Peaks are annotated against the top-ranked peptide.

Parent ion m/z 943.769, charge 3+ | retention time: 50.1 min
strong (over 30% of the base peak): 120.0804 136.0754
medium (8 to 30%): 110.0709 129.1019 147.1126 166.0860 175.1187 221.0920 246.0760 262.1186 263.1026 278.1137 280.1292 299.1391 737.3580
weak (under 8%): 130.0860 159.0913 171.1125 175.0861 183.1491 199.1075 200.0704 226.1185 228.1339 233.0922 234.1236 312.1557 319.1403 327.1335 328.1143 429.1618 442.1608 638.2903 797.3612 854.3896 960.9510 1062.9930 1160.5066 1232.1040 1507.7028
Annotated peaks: y1 +F at 166.0860, y2 +N at 280.1292, b6 at 638.2903, b7 +V at 737.3580, b15²⁺ at 797.3612, b16²⁺ +N at 854.3896, b18²⁺ +VN at 960.9510, b20²⁺ +FG at 1062.9930, y2-H2O at 262.1186, y2-NH3 at 263.1026, internal NL at 228.1339, internal YN at 278.1137, internal YY-CO at 299.1391, internal NFG at 319.1403, internal YY at 327.1335, imm(H) at 110.0709, imm(F) at 120.0804, imm(Y) at 136.0754, imm(W) at 159.0913
Plausible peptides:
- ADKDAHVWGVNLDGN(deam)NVNFGVYYNF, toss-up, 40%
- ADKDAHVWGVN(deam)LDGNNVNFGVYYNF, long shot, 30%
- ADKDAHVWGVNLDGNN(deam)VNFGVYYNF, long shot, 15%
Positional isomers that this scan does not fully resolve.
Precursor neutral mass: 2828.285 Da

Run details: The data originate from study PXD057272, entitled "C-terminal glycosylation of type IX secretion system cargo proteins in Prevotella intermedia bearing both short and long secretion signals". Organism of origin: Prevotella intermedia ATCC 25611 = DSM 20706. Sample conditions: strain: ATCC 25611; medium: brain-heart infusion and tryptic soy broth with hemin, vitamin K and cysteine; time: 24 h growth. The proteins underwent trypsin digestion. Acquired on Orbitrap Fusion Lumos.